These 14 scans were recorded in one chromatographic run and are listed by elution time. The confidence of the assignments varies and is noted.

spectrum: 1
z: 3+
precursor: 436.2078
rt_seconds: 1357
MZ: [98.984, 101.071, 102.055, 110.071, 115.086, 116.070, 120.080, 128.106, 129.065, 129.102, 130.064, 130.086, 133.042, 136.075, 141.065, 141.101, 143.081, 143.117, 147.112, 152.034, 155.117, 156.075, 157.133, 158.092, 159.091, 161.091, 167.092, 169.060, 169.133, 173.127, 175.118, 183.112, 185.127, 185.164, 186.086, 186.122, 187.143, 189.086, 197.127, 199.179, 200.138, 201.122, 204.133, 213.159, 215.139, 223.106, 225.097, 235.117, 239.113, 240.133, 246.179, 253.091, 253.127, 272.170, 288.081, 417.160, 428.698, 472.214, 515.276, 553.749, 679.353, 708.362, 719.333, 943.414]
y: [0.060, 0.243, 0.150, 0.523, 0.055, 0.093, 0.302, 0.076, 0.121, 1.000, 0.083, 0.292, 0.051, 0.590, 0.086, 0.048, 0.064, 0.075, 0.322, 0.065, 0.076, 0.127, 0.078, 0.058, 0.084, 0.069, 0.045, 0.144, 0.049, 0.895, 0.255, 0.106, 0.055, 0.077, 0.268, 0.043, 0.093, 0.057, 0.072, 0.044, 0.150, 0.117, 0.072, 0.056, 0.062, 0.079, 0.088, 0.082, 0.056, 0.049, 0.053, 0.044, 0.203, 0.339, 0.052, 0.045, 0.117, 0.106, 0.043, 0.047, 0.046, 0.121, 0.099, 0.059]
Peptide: TVYSHDD[+57.0215]WVK
Assignment confidence: 35%
Next best: TVYSHD[+57.0215]DWVK (35%)
The doubt is over which residue is modified.
Ion assignments under the best match:
110.071,immonium H
129.102,y1-H2O
130.086,y1-NH3
136.075,immonium Y
147.112,y1
159.091,immonium W
173.127,a2
183.112,b2-H2O
201.122,b2
246.179,y2
428.698,y6²⁺
472.214,y7²⁺
553.749,y8²⁺
719.333,y5
943.414,y7

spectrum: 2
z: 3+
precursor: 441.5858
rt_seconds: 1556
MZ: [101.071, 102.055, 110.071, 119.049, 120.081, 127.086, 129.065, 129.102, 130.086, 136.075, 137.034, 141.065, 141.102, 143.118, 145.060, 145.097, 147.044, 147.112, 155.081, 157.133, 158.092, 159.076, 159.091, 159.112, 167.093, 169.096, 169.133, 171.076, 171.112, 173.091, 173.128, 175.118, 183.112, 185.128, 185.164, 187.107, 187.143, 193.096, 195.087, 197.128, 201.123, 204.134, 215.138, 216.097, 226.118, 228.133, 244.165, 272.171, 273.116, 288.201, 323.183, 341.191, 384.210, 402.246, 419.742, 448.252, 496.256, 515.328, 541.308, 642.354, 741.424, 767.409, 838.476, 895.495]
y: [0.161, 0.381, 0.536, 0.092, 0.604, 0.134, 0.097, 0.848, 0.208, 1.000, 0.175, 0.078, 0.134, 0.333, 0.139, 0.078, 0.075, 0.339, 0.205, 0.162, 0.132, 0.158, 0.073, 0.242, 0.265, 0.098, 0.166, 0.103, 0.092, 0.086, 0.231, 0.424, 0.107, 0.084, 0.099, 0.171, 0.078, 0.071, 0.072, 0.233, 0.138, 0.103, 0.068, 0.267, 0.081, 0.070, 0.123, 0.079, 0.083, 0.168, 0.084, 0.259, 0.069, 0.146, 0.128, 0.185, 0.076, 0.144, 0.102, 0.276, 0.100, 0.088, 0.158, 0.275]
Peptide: VSGAIGPVTSLH[+57.0215]K
Assignment confidence: 75%
Ion assignments:
110.071,immonium H
129.102,y1-H2O
130.086,y1-NH3
147.112,y1
159.112,a2
169.096,b2-H2O
187.107,b2
216.097,internal SGA
226.118,b3-H2O
323.183,y2-H2O
341.191,y2
419.742,y7²⁺
448.252,y8²⁺
541.308,y4
642.354,y5
741.424,y6
838.476,y7
895.495,y8

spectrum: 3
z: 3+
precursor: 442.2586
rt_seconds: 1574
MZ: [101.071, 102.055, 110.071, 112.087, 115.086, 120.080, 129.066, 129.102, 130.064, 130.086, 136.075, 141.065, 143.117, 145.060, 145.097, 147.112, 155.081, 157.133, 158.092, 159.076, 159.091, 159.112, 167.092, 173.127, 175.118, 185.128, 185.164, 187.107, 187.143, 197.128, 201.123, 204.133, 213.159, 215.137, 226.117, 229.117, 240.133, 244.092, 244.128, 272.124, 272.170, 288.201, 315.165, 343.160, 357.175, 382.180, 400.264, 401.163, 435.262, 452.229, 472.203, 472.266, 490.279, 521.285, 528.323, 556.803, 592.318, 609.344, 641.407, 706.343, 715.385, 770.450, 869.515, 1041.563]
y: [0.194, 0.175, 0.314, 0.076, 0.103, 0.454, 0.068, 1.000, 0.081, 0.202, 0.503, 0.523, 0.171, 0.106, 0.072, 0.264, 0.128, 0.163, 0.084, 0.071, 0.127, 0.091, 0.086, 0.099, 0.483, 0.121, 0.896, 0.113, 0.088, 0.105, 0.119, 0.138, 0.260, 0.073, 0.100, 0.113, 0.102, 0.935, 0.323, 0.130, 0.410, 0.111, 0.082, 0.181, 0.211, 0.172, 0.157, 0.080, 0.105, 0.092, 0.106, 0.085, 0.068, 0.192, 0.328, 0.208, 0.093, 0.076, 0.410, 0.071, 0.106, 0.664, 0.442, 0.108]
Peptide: VLAD[+57.0215]VEIQKPR
Assignment confidence: 90%
Ion assignments:
101.071,immonium Q
102.055,immonium E
112.087,immonium R-NH3
158.092,y1-NH3
175.118,y1
185.164,a2
213.159,b2
272.170,y2
343.160,internal AD[+57.0215]V
357.175,internal LAD[+57.0215]
400.264,y3
401.163,internal D[+57.0215]VE
435.262,y7²⁺
472.203,internal AD[+57.0215]VE
521.285,y8²⁺
528.323,y4
556.803,y9²⁺
641.407,y5
770.450,y6
869.515,y7
1041.563,y8

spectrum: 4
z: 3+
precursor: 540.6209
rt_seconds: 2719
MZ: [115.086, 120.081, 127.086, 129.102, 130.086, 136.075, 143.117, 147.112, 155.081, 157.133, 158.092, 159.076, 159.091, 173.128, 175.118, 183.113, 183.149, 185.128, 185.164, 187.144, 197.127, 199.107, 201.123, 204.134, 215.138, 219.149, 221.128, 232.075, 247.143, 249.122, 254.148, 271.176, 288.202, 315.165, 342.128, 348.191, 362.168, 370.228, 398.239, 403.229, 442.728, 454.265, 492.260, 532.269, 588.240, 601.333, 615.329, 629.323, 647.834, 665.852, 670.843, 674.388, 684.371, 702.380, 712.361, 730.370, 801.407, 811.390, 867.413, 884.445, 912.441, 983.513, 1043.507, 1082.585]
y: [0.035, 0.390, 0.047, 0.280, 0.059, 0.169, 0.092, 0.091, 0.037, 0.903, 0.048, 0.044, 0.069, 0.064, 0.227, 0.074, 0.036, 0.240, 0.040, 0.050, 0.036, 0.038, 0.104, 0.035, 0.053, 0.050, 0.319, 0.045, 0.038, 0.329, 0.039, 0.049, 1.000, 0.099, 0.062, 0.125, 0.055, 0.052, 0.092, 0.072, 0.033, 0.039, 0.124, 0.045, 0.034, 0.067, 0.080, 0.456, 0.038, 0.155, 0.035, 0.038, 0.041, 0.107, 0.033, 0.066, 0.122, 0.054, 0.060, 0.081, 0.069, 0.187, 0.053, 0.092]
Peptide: ALTFVVM[+57.0215]ATPEDLR
Assignment confidence: 45%
Next best: [+57.0215]-ALTFVVMATPEDLR (10%)
The doubt is over which residue is modified.
Ion assignments under the best match:
120.081,immonium F
157.133,a2
158.092,y1-NH3
175.118,y1
185.128,b2
187.144,internal LT-CO
197.127,internal LT-H2O
199.107,internal TP
215.138,internal LT
219.149,internal FV-CO
221.128,internal TF-CO
247.143,internal FV
249.122,internal TF
271.176,y2-NH3
288.202,y2
315.165,y5²⁺
342.128,internal PED
348.191,internal TFV
403.229,y3
532.269,y4
629.323,y5
712.361,y6-H2O
730.370,y6
801.407,y7

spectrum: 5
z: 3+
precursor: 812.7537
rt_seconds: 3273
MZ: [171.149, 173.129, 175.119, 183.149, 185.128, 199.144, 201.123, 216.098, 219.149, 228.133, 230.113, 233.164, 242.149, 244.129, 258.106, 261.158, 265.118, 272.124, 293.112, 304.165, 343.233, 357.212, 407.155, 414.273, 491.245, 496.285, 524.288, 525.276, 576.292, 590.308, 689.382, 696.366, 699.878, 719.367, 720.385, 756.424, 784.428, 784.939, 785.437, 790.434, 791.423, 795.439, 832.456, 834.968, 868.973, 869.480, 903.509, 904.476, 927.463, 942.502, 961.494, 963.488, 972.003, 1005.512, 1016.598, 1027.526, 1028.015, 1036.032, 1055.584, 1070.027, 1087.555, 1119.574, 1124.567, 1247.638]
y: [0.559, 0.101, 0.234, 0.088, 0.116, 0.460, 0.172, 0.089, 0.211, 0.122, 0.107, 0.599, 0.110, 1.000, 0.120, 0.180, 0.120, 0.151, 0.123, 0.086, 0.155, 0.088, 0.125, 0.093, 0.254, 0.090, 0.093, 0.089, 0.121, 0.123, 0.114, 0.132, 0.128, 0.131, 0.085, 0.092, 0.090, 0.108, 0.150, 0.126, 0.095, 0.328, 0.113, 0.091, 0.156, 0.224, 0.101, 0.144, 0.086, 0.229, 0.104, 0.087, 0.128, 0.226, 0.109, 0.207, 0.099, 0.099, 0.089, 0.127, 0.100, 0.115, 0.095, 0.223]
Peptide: VVVGDIASLKEGM[+15.9949]GC[+57.0215]LSLVTNEK as its M+1 isotope
Assignment confidence: 60%
Ion assignments:
171.149,a2
199.144,b2
491.245,y4
590.308,y5
790.434,y7
903.509,y8

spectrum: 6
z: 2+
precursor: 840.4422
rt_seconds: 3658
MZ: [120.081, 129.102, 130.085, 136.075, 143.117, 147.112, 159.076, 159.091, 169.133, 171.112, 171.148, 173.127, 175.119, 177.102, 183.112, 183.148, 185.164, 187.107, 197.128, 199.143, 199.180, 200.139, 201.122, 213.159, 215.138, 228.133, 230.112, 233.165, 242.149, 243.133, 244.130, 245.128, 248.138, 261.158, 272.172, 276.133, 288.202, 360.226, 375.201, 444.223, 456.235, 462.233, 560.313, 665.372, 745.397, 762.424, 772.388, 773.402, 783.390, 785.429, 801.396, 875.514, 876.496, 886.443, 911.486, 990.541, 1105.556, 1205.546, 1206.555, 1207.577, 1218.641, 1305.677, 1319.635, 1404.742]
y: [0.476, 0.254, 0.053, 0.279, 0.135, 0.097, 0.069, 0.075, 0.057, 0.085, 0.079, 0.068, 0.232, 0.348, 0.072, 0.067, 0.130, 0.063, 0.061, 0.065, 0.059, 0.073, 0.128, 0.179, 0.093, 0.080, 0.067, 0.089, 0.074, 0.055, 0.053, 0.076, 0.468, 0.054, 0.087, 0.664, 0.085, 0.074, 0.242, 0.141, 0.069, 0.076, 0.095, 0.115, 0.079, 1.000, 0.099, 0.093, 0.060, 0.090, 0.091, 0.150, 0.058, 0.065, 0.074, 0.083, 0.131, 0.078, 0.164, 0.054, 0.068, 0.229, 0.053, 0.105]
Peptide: [+57.0215]-FAVSLDDLPPPQAPR
Assignment confidence: 70%
Ion assignments:
120.081,immonium F
143.117,internal AV-CO
171.112,internal AV
173.127,internal SL-CO
175.119,y1
177.102,a1
183.112,internal SL-H2O
187.107,internal VS
201.122,internal SL
248.138,a2
272.172,y2
276.133,b2
375.201,b3
444.223,b4-H2O
462.233,b4
665.372,y6
745.397,y7-NH3
762.424,y7
875.514,y8
990.541,y9
1105.556,y10
1218.641,y11
1305.677,y12
1404.742,y13

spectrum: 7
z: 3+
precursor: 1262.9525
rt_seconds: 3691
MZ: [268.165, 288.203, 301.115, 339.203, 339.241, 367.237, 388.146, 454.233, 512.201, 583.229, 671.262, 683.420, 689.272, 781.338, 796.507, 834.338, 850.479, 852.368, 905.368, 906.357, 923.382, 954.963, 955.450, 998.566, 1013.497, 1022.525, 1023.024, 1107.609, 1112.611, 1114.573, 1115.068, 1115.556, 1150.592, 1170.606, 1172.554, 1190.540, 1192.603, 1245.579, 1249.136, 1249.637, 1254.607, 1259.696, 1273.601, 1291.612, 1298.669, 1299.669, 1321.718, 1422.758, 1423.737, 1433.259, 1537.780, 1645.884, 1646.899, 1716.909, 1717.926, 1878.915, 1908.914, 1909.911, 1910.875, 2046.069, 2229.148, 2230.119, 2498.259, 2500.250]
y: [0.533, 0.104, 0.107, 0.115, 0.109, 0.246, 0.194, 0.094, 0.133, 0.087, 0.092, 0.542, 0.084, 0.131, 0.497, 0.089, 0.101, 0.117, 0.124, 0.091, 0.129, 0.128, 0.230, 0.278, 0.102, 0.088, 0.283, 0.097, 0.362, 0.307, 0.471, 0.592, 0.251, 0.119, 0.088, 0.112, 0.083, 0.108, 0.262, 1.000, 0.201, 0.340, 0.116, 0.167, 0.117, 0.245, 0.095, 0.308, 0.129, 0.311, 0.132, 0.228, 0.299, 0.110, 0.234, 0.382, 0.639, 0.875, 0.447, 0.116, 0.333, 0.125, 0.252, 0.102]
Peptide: YATGNDTEAPAVVPTAPSPDDAPEVAAAKEYELQLGK as its M+1 isotope
Assignment confidence: 90%
Ion assignments:
834.338,b8-H2O
850.479,y7
905.368,b9-H2O
906.357,b9-NH3
923.382,b9
1022.525,y19²⁺
1023.024,y19²⁺ M+1
1107.609,y9
1114.573,y21²⁺
1115.068,y21²⁺ M+1
1190.540,b12
1249.136,y24²⁺
1249.637,y24²⁺ M+1
1298.669,y25²⁺
1423.737,y28-NH3²⁺
1645.884,y15
1646.899,y15 M+1
1716.909,y16
1717.926,y16 M+1

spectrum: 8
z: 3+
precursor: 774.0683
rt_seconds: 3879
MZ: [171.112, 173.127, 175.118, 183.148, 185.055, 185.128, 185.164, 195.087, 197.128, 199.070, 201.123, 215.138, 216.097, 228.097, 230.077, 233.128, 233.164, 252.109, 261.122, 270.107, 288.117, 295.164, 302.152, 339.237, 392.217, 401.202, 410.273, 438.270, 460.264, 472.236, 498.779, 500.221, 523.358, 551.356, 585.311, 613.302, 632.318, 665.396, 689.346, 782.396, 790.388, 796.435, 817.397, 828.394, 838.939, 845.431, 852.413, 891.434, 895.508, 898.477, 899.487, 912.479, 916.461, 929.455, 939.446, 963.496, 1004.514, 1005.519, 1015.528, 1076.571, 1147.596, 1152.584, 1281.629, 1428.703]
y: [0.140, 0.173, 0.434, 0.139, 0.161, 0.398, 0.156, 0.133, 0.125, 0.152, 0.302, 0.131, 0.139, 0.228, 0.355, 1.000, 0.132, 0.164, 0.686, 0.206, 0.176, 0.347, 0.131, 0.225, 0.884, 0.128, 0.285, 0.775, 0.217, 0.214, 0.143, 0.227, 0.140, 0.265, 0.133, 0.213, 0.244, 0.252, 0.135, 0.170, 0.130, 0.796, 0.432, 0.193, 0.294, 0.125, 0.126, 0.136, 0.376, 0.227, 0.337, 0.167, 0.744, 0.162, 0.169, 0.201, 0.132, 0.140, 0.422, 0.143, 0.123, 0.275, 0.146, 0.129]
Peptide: unidentified

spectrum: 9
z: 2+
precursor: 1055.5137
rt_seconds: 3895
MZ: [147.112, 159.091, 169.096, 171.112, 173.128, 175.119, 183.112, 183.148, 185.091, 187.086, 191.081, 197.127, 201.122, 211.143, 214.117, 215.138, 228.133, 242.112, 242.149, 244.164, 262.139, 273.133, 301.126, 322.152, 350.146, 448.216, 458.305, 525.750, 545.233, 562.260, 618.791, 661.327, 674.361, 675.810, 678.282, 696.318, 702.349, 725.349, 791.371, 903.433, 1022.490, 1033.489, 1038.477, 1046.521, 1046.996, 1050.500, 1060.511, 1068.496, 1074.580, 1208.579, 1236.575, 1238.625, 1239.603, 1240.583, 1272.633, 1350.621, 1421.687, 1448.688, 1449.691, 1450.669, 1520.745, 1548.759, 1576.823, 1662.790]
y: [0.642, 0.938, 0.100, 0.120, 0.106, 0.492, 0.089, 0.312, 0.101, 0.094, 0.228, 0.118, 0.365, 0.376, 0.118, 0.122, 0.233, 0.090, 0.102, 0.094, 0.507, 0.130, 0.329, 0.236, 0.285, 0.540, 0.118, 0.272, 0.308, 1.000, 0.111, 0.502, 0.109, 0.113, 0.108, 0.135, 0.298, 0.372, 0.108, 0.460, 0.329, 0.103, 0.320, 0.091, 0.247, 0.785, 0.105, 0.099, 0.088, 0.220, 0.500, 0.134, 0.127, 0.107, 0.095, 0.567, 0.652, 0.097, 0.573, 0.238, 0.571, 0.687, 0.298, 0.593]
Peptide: RPE[+57.0215]YVSNFWNVVNWDK
Assignment confidence: 50%
Next best: [+57.0215]-RPEYVSNFWNVVNWDK (5%)
The doubt is over which residue is modified.
Ion assignments under the best match:
147.112,y1
159.091,immonium W
214.117,internal NV
262.139,y2
273.133,internal WN-CO
301.126,internal WN
448.216,y3
525.750,b8²⁺
545.233,y4-NH3
562.260,y4
618.791,b9²⁺
661.327,y5
674.361,a5
675.810,b10²⁺
696.318,y11-NH3²⁺
702.349,b5
725.349,b11²⁺
903.433,b7
1033.489,b8-NH3
1046.521,p-H2O²⁺
1046.996,p-NH3²⁺
1050.500,b8
1060.511,y8
1208.579,a9
1236.575,b9
1350.621,b10
1421.687,a11
1449.691,b11
1548.759,b12
1662.790,b13

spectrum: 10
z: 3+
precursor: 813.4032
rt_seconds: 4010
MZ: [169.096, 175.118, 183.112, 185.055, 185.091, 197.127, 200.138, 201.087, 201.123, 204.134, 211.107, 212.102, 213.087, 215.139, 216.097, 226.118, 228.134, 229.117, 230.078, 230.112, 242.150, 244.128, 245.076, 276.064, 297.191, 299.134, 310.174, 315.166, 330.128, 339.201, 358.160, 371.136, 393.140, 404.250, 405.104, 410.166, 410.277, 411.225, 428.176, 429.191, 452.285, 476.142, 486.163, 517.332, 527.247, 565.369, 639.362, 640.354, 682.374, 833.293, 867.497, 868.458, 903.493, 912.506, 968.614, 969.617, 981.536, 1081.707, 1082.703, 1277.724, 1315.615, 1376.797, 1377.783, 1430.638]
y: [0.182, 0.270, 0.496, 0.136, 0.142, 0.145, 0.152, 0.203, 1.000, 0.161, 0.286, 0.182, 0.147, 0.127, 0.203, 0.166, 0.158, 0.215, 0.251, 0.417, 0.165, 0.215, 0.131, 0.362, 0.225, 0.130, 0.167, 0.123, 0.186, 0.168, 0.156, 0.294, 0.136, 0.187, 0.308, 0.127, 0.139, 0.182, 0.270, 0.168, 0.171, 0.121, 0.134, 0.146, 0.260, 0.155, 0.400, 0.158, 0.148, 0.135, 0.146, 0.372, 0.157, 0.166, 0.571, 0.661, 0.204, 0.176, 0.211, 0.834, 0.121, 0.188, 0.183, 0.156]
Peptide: EVC[+57.0215]DEAEEVVPAKIWSLATYK as its M+1 isotope
Assignment confidence: 90%
Ion assignments:
201.123,a2
211.107,b2-H2O
229.117,b2
297.191,internal PAK
310.174,y2
330.128,internal EAE
358.160,internal EEV
371.136,b3-H2O
405.104,internal C[+57.0215]DE
410.277,internal PAKI
411.225,y3
476.142,internal C[+57.0215]DEA
486.163,b4-H2O
639.362,y11²⁺
682.374,y6
833.293,b7
868.458,y7
981.536,y8
1277.724,y11
1376.797,y12

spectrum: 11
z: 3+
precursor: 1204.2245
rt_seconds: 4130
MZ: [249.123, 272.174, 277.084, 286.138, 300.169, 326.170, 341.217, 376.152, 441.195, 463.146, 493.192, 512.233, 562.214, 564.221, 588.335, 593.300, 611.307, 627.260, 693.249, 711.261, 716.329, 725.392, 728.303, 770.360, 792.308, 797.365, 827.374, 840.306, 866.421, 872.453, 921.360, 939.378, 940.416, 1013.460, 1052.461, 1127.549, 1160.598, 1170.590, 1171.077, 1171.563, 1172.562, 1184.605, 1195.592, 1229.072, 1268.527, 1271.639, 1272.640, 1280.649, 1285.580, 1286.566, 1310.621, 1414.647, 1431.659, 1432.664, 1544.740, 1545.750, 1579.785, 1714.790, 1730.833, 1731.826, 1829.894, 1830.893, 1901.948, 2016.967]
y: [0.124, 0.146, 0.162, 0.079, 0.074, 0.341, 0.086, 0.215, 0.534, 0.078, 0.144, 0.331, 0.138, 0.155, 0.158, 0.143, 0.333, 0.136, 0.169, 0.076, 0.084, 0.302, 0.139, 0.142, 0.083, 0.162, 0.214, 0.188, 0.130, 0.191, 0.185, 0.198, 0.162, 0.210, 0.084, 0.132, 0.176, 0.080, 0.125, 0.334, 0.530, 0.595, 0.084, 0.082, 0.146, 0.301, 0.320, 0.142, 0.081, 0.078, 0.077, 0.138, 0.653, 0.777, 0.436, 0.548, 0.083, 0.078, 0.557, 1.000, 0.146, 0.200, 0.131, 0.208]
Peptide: FTEDAM[+15.9949]EVITDPEVDAVWIC[+57.0215]SPSQFHAEQIK as its M+2 isotope
Assignment confidence: 99%
Ion assignments:
249.123,b2
286.138,internal VDA
326.170,internal PEV
376.152,internal M[+15.9949]EV
441.195,internal DPEV
463.146,internal EDAM[+15.9949]
493.192,b4
512.233,internal PEVDA
564.221,b5
588.335,y5
611.307,internal PEVDAV
693.249,b6-H2O
711.261,b6
716.329,y12²⁺
725.392,y6
840.306,b7
872.453,y7
921.360,b8-H2O
939.378,b8
1052.461,b9
1171.077,y20²⁺
1184.605,y10
1268.527,b11
1271.639,y11
1272.640,y11 M+1
1414.647,y12-NH3
1431.659,y12
1432.664,y12 M+1
1544.740,y13
1545.750,y13 M+1
1730.833,y14
1731.826,y14 M+1
1829.894,y15
1830.893,y15 M+1

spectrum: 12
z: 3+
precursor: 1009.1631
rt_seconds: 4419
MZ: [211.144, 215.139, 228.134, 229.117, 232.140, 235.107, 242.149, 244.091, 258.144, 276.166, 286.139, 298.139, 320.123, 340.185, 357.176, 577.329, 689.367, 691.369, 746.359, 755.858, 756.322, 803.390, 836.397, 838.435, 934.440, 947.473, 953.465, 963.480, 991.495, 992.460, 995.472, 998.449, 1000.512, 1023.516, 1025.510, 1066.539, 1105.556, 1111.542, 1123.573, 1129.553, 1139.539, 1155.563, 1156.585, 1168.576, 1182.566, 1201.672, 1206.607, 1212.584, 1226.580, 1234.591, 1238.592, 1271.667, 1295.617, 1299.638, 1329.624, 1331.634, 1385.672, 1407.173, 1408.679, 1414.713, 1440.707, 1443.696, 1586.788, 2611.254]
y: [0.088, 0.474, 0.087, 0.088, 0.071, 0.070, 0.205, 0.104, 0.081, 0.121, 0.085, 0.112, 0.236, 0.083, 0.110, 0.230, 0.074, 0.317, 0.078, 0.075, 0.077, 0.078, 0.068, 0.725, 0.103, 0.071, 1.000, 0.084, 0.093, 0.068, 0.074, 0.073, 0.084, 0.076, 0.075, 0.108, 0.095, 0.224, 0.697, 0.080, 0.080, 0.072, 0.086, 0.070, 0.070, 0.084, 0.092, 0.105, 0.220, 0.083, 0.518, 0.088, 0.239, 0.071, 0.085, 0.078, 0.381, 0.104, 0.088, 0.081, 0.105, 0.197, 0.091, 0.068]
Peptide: TLSSSTQAH[+57.0215]IEIDSLFDGIDFNSTITR
Assignment confidence: 20%
Next best: TLSSSTQAHIE[+57.0215]IDSLFDGIDFNSTITR (5%); TLSSSTQAHIEID[+57.0215]SLFDGIDFNSTITR (5%)
The doubt is over which residue is modified.
Ion assignments under the best match:
215.139,b2
229.117,internal ID
276.166,y2
286.139,internal DGI
320.123,internal FDG
577.329,y5
691.369,y6
755.858,b14-NH3²⁺
838.435,y7
953.465,y8
1066.539,y9
1105.556,y10-H2O
1123.573,y10
1212.584,b11
1238.592,y11
1385.672,y12
1440.707,b13

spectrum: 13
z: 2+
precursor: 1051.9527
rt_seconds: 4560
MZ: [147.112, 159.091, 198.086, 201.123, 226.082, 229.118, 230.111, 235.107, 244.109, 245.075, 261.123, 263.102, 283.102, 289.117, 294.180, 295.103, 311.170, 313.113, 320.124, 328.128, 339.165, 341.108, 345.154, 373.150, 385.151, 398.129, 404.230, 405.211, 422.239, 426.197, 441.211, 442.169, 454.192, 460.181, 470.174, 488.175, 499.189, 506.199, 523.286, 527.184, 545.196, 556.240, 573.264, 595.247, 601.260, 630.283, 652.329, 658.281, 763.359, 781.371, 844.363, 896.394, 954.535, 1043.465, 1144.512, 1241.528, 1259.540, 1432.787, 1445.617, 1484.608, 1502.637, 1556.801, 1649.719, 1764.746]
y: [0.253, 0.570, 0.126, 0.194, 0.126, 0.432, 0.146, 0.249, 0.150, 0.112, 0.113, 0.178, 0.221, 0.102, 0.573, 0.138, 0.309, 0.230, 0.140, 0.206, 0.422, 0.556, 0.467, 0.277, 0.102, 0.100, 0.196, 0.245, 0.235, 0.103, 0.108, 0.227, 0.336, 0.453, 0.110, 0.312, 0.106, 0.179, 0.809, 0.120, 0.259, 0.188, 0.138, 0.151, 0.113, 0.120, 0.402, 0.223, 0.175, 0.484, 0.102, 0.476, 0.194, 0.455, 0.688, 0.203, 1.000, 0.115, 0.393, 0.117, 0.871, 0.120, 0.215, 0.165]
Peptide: N[-17.0265]GAIDFGWDTFDEETQFK
Assignment confidence: 70%
Ion assignments:
147.112,y1
159.091,immonium W
198.086,a3
201.123,internal ID-CO
226.082,b3
229.118,internal ID
230.111,internal TQ
235.107,internal DF-CO
244.109,internal GW
245.075,internal DE
263.102,internal DF
294.180,y2
311.170,a4
320.124,internal DFG
339.165,b4
404.230,y3-H2O
405.211,y3-NH3
422.239,y3
426.197,a5
454.192,b5
460.181,internal GWDT
506.199,internal DFGW
523.286,y4
573.264,a6
601.260,b6
630.283,a7
652.329,y5
658.281,b7
763.359,y6-H2O
781.371,y6
844.363,b8
896.394,y7
1043.465,y8
1144.512,y9
1241.528,y10-H2O
1259.540,y10
1445.617,y11
1502.637,y12
1649.719,y13
1764.746,y14

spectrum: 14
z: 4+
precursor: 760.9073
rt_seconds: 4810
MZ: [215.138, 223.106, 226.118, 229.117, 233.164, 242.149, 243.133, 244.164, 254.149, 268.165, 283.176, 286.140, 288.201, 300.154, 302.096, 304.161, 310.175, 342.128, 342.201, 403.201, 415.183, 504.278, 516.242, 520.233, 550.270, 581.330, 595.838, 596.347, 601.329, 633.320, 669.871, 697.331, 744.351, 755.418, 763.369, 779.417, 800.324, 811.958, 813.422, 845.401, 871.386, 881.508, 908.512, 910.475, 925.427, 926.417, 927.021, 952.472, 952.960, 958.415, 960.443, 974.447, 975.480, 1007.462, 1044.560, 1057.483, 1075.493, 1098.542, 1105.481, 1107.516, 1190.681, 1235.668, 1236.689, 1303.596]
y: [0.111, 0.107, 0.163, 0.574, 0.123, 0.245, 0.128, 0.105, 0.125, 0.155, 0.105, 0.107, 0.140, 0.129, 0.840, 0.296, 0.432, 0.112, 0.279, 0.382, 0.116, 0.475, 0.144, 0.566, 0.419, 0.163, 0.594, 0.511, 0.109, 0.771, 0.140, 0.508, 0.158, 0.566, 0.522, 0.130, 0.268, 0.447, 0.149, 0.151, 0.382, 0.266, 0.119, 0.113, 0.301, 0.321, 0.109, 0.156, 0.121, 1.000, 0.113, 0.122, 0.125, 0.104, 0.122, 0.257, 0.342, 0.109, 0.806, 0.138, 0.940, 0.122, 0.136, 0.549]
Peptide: KFDLPEDETLDILATFPGKDLVGTIYK as its M+2 isotope
Assignment confidence: 90%
Ion assignments:
254.149,y4-NH3²⁺
283.176,internal PGK
310.175,y2
342.128,internal PED
342.201,internal LDI
504.278,b4
581.330,y5
595.838,y11²⁺
601.329,b5
755.418,y14²⁺
811.958,y15²⁺
813.422,y22³⁺
845.401,b7
908.512,y8
910.475,b25³⁺
974.447,b8
1057.483,b9-H2O
1075.493,b9
1190.681,y11
1303.596,b11

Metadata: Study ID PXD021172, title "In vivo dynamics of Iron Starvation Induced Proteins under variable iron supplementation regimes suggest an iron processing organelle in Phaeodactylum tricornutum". organism=Phaeodactylum tricornutum. The sample: material: cells. Protein cleavage by trypsin. Data were collected on Q Exactive Plus.